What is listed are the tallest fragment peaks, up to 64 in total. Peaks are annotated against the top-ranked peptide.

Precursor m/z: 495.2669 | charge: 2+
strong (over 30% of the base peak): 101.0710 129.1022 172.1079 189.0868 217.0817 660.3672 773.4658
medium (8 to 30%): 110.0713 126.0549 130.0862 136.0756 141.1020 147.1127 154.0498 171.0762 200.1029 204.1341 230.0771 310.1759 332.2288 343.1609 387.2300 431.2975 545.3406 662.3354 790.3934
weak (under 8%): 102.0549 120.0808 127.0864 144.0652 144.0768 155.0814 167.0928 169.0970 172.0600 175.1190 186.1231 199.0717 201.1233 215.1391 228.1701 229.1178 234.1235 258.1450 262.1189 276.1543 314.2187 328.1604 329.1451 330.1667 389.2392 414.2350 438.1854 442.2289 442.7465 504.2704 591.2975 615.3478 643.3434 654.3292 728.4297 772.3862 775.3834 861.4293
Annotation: 217.08 = b2, 189.09 = a2, 660.37 = y5, 129.10 = y1-H2O, 332.23 = y2, 545.34 = y4, 147.11 = y1, 230.08 = int. DN, 130.09 = y1-NH3, 343.16 = int. IDN, 387.23 = y6 2+, 431.30 = y3, 102.05 = Imm-E, 329.15 = int. DNV, 229.12 = int. ID, 442.23 = int. IDNV, 442.75 = y7-H2O 2+, 643.34 = y5-NH3, 201.12 = int. ID-CO, 330.17 = b3, 199.07 = b2-H2O, 314.22 = y2-H2O
Rank 1: SEIDNVK[+57.0215]K
Est. probability: 0.75

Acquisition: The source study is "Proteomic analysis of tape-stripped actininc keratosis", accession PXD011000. Material from Homo sapiens was analysed. The sample: material: skin stratum corneum (tape strip); clinical group: normal skin. Proteins were cut into peptides with trypsin. The fragmentation method was HCD, and the measurements were made on Q Exactive.